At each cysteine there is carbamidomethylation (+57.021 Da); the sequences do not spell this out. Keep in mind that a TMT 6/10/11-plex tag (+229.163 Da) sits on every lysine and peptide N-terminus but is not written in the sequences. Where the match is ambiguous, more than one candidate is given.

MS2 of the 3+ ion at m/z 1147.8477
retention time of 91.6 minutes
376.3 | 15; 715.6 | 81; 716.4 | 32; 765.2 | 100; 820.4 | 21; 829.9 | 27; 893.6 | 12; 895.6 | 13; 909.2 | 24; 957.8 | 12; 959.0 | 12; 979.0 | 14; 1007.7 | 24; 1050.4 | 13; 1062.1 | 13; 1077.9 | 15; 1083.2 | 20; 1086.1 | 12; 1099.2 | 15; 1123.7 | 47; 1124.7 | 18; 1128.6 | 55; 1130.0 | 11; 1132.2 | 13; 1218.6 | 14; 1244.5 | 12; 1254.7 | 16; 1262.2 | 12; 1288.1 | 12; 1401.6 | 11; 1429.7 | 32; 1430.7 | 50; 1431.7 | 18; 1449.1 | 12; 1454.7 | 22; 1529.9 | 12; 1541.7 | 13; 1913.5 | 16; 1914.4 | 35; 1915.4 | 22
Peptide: ADEEEEVS[Phospho]DEVDGAEVPNPDSVTDDLK, probability 90%
Chemical formula: C134[13C]8H224N31[15N]2O63P; Mass error: -2.1 ppm; Share of listed intensity explained: 36%; Cleavages seen: 8 of 26; Protein match: Lysine-specific demethylase 4C (KDM4C, Q9H3R0); Residues: 385-411; Measured neutral mass: 3440.521 Da
Peak assignments:
376.3 | 15 y1; 715.6 | 81 y11^2+; 716.4 | 32 n/a; 765.2 | 100 y12^2+; 820.4 | 21 y5; 829.9 | 27 y13^2+; 893.6 | 12 y15^2+; 895.6 | 13 n/a; 909.2 | 24 n/a; 957.8 | 12 b15^2+ or b16-H3PO4^2+; 959.0 | 12 n/a; 979.0 | 14 n/a; 1007.7 | 24 n/a; 1050.4 | 13 n/a; 1062.1 | 13 n/a; 1077.9 | 15 n/a; 1083.2 | 20 n/a; 1086.1 | 12 n/a; 1099.2 | 15 n/a; 1123.7 | 47 n/a; 1124.7 | 18 n/a; 1128.6 | 55 n/a; 1130.0 | 11 n/a; 1132.2 | 13 n/a; 1218.6 | 14 y9 or b20^2+; 1244.5 | 12 n/a; 1254.7 | 16 n/a; 1262.2 | 12 b21^2+; 1288.1 | 12 n/a; 1401.6 | 11 n/a; 1429.7 | 32 y11; 1430.7 | 50 n/a; 1431.7 | 18 n/a; 1449.1 | 12 y24^2+; 1454.7 | 22 n/a; 1529.9 | 12 n/a; 1541.7 | 13 n/a; 1913.5 | 16 n/a; 1914.4 | 35 n/a; 1915.4 | 22 n/a

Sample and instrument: The sample was taken from Homo sapiens. Nuclear/cytosolic fractionation; LysC/trypsin digestion, TMT labelling and pooling, Fe-NTA phosphopeptide enrichment, high-pH reversed-phase fractionation (6 fractions); nanoLC on Accucore150 C18, Orbitrap Fusion Lumos, SPS-MS3 TMT. Sample conditions: strain: HEK293T; material: cells; extract: phosphopeptide enrichment (Fe-NTA); fraction: 2. enzyme=trypsin. Run on Orbitrap Fusion Lumos, fragmented with CID. The fragment scans are low resolution (about ±0.5 m/z).